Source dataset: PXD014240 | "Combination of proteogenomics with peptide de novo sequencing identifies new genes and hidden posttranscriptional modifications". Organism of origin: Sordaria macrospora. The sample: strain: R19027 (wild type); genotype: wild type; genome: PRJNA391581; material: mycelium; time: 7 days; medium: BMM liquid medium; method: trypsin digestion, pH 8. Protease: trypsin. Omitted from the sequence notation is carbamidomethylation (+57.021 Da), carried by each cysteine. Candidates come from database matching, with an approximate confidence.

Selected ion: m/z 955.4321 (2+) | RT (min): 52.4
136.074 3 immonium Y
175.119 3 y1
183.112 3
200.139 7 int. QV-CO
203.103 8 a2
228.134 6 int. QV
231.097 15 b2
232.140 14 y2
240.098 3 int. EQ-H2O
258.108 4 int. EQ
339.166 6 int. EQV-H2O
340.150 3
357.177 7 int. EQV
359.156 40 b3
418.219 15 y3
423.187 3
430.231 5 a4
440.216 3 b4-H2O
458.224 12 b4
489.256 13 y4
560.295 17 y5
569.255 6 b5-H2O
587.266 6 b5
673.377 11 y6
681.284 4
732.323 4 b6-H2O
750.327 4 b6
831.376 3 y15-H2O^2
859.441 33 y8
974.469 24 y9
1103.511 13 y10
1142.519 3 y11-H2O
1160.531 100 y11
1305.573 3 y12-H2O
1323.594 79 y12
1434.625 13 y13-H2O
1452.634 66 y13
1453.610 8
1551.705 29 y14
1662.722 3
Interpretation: TEQVEYGEN[+0.9840]GEIAAWGR
Certainty: high, 99%
Also possible: nothing close
Chemical formula: C82H120N22O31
Error: +0.3 ppm
Explained intensity: 96%
Bonds covered: 14 of 16
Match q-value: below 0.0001